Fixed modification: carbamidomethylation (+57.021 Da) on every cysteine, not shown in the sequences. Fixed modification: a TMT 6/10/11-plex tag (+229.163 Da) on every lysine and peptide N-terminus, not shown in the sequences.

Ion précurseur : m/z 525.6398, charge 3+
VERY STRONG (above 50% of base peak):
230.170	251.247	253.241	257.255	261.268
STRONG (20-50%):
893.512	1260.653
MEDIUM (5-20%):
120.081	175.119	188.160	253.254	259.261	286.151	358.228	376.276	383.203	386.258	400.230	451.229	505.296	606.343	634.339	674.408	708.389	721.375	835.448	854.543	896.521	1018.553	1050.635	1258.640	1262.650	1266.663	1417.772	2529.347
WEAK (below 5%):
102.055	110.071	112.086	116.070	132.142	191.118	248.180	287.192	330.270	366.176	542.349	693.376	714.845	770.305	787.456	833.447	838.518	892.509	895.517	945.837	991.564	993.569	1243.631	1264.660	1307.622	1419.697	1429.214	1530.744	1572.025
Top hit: GAFESPKPQR
Probability correct: 90%
Other contenders: -
Monoisotopic mass: 1573.8982 Da
Precursor error: -0.4 ppm
Share of listed intensity explained: 25%
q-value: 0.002
Protein: Uncharacterized protein (MGAL_10B051591, A0A8B6F5F5)
Location: 255-264
Species: Mytilus galloprovincialis
Residues whose order the peaks leave open: P6-K7, P8-Q9
Labelled peaks: imm. E 102.055, imm. R-NH3 112.086, imm. F 120.081, y1 175.119, whole tag 230.170, y2-NH3 286.151, b1 287.192, b2 358.228, y3-NH3 383.203, y3 400.230, b3 505.296, a4 606.343, b4 634.339, a5 693.376, b5 721.375, y5 854.543

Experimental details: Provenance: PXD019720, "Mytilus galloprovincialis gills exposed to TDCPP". Species of origin: Mytilus galloprovincialis. The sample: run type: fraction series; material: gills; mixed conditions: control, solvent control (acetone) and TDCPP 10 µg/L at 7 and 28 days; extract: high pH reversed-phase peptide fraction; fraction: fraction 6. The sample was digested using trypsin. Measured on LTQ Orbitrap Elite.